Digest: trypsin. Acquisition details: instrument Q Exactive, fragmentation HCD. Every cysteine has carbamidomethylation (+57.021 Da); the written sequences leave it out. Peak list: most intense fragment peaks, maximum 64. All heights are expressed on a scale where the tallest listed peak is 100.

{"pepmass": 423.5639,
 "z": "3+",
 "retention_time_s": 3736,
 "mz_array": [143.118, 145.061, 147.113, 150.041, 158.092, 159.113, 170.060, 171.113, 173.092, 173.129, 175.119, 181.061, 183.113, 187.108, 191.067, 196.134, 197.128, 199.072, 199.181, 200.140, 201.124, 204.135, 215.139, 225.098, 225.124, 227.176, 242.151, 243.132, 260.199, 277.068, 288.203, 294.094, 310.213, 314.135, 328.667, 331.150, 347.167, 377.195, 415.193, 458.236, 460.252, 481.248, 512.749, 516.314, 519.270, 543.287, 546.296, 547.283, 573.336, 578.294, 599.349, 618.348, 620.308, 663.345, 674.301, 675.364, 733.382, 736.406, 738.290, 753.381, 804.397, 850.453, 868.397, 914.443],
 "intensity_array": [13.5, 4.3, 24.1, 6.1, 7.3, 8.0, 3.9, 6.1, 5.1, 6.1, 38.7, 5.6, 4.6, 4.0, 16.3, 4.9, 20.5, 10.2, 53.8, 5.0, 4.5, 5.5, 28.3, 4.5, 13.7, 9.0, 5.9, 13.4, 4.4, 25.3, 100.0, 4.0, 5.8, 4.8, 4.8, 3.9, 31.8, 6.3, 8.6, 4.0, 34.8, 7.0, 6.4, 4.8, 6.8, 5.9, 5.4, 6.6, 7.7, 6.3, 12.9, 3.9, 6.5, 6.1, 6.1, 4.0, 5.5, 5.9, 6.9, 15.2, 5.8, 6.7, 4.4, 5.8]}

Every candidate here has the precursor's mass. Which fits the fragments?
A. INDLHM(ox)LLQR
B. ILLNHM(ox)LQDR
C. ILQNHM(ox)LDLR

The answer is C. Matched fragment ions of the b and y series: 2 for A, 3 for B and 9 for C.

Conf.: 0.99
Fragment matches:
* 288.203 = y2
* 199.181 = a2
* 175.119 = y1
* 753.381 = b6
* 599.349 = y5-CH4SO
* 227.176 = b2
* 158.092 = y1-NH3
* 850.453 = y7-CH4SO
* 512.749 = y8-H2O++
* 377.195 = b6++
* 578.294 = y9++
* 663.345 = y5
* 736.406 = y6-CH4SO
* 914.443 = y7
* 516.314 = y4